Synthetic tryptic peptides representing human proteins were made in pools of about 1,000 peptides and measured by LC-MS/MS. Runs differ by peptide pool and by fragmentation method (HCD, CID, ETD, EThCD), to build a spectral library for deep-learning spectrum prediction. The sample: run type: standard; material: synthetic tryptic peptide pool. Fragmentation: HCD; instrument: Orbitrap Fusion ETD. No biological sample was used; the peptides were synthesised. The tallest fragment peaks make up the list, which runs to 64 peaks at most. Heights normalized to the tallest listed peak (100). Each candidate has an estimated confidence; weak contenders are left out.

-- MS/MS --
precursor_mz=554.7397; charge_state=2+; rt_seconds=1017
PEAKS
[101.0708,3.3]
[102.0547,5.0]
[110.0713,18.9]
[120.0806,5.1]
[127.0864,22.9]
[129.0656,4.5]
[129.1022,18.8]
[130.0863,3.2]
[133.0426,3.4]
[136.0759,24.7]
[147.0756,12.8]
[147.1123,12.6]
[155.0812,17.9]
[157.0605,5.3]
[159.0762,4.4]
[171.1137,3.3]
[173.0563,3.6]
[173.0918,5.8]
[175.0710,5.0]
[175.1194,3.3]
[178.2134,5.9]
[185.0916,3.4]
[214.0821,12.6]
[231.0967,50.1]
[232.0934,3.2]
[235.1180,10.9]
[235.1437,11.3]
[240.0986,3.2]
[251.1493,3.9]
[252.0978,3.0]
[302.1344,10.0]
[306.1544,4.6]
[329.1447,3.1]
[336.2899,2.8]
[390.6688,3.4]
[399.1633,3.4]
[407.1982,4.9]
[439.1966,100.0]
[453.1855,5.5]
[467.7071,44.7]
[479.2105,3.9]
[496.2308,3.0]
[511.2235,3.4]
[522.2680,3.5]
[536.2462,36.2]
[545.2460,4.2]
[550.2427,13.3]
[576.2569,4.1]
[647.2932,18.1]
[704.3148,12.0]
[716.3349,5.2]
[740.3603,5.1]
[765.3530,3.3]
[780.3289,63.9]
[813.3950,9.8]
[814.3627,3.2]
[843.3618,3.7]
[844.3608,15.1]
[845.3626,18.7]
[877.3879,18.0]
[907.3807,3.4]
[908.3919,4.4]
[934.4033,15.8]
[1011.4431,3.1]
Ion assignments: [(231.0967, "y2"), (302.1344, "y3"), (439.1966, "y4"), (536.2462, "y5"), (780.3289, "y7"), (390.6688, "y7 2+"), (877.3879, "y8"), (934.4033, "y9"), (467.7071, "y9 2+"), (511.2235, "y10 2+"), (175.0710, "b2"), (232.0934, "b3"), (329.1447, "b4"), (716.3349, "y7-CH4SO"), (813.3950, "y8-CH4SO"), (157.0605, "b2-H2O"), (214.0821, "b3-H2O"), (479.2105, "b10-H2O 2+"), (147.0756, "a2"), (127.0864, "internal GP-CO"), (155.0812, "internal GP"), (235.1180, "internal PH"), (306.1544, "internal PHA"), (399.1633, "internal GPPM(ox)"), (453.1855, "internal M(ox)PHA"), (550.2427, "internal PM(ox)PHA"), (576.2569, "internal PPM(ox)PH"), (647.2932, "internal PPM(ox)PHA"), (110.0713, "imm. H")]
Call: SSGPPM(ox)PHAPD
Assignment confidence: more likely than not, 75%
Other candidates: SSGPSSGRMDQ (less likely, 25%)
Measured neutral mass: 1107.465 Da